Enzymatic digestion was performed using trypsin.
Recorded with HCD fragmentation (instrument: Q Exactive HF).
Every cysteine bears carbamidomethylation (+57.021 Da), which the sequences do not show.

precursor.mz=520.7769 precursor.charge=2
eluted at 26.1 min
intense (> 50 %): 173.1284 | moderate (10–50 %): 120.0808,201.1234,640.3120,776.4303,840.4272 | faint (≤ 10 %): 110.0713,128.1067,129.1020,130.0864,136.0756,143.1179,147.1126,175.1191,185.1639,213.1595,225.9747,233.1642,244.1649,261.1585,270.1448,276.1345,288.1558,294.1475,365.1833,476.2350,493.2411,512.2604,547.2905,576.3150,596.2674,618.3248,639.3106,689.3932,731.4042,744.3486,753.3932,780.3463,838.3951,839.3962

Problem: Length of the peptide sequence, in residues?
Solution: Length: 9 residues.

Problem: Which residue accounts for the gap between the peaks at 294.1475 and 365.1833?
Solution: Peak-to-peak difference 71.0358; matches alanine (A), residue mass 71.0371.

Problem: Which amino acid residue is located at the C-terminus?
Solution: Lysine, symbol K.

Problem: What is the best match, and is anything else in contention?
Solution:
1. TVSLFQAM[Oxidation]K, probability 0.99

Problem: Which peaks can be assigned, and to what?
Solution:
| m/z | ion |
|---|---|
| 120.0808 | F immonium |
| 129.1020 | y1-H2O |
| 130.0864 | y1-NH3 |
| 147.1126 | y1 |
| 173.1284 | a2 |
| 201.1234 | b2 |
| 233.1642 | internal-LF-CO |
| 261.1585 | internal-LF |
| 270.1448 | b3-H2O |
| 276.1345 | internal-FQ |
| 288.1558 | b3 |
| 294.1475 | y2 |
| 365.1833 | y3 |
| 493.2411 | y4 |
| 512.2604 | parent-NH3++ |
| 576.3150 | y5-CH4SO |
| 640.3120 | y5 |
| 689.3932 | y6-CH4SO |
| 753.3932 | y6 |
| 776.4303 | y7-CH4SO |
| 840.4272 | y7 |

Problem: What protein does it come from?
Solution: Plectin b (LOC118310757, A0A8D3DLZ8), residues 3472 to 3480 (shared; other genes: 1).

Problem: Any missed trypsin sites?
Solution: Zero.

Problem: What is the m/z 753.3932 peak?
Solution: The peak at m/z 753.3932 comes from y6, that is, the last 6 residues (LFQAMK), charge 1+.

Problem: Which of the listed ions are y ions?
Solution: y1, y2, y3, y4, y5, y6 and y7.